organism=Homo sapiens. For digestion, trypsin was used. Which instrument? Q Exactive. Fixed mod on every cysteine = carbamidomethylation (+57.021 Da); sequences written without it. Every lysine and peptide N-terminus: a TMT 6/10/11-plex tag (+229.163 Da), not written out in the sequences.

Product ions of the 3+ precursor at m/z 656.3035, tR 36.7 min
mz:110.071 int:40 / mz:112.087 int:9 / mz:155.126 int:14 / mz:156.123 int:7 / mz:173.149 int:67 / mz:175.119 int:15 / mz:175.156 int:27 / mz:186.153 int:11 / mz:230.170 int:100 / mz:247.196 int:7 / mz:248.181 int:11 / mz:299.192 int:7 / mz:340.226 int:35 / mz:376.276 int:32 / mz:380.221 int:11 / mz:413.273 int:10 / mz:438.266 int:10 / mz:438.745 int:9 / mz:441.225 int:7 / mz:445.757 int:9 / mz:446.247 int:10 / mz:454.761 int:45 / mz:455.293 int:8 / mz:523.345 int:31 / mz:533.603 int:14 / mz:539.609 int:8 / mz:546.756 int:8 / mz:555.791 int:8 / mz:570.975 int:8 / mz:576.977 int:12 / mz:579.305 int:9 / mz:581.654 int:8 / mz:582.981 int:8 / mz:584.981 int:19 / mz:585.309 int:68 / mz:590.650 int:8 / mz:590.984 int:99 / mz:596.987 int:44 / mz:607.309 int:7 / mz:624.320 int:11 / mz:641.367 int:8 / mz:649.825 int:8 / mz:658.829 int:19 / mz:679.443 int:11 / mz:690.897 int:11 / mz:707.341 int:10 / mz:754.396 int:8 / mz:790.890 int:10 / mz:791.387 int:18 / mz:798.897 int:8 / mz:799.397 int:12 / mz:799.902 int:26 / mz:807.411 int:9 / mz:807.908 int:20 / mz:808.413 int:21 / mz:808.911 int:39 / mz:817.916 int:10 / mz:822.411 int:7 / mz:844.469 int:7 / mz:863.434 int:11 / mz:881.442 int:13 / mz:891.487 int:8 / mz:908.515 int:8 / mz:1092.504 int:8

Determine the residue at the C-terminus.
Lysine, symbol K.

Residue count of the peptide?
Peptide length = 11 residues.

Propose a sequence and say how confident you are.
1. S(ph)RS(ph)HSDNDRFK (0.95)

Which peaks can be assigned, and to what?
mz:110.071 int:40 imm. H / mz:112.087 int:9 imm. R-NH3 / mz:155.126 int:14 none / mz:156.123 int:7 none / mz:173.149 int:67 none / mz:175.119 int:15 none / mz:175.156 int:27 none / mz:186.153 int:11 none / mz:230.170 int:100 whole tag / mz:247.196 int:7 none / mz:248.181 int:11 none / mz:299.192 int:7 none / mz:340.226 int:35 y3++ / mz:376.276 int:32 y1+ / mz:380.221 int:11 none / mz:413.273 int:10 none / mz:438.266 int:10 none / mz:438.745 int:9 none / mz:441.225 int:7 none / mz:445.757 int:9 y5-H2O++ / mz:446.247 int:10 y5-NH3++ / mz:454.761 int:45 y5++ / mz:455.293 int:8 b2-H3PO4+ / mz:523.345 int:31 y2+ / mz:533.603 int:14 none / mz:539.609 int:8 none / mz:546.756 int:8 none / mz:555.791 int:8 y7++ / mz:570.975 int:8 none / mz:576.977 int:12 none / mz:579.305 int:9 none / mz:581.654 int:8 none / mz:582.981 int:8 none / mz:584.981 int:19 none / mz:585.309 int:68 none / mz:590.650 int:8 none / mz:590.984 int:99 none / mz:596.987 int:44 none / mz:607.309 int:7 none / mz:624.320 int:11 y8++ / mz:641.367 int:8 none / mz:649.825 int:8 none / mz:658.829 int:19 y9-H3PO4++ / mz:679.443 int:11 y3+ / mz:690.897 int:11 none / mz:707.341 int:10 none / mz:754.396 int:8 none / mz:790.890 int:10 none / mz:791.387 int:18 none / mz:798.897 int:8 none / mz:799.397 int:12 none / mz:799.902 int:26 none / mz:807.411 int:9 none / mz:807.908 int:20 none / mz:808.413 int:21 none / mz:808.911 int:39 none / mz:817.916 int:10 none / mz:822.411 int:7 none / mz:844.469 int:7 none / mz:863.434 int:11 none / mz:881.442 int:13 none / mz:891.487 int:8 y5-NH3+ / mz:908.515 int:8 y5+ / mz:1092.504 int:8 none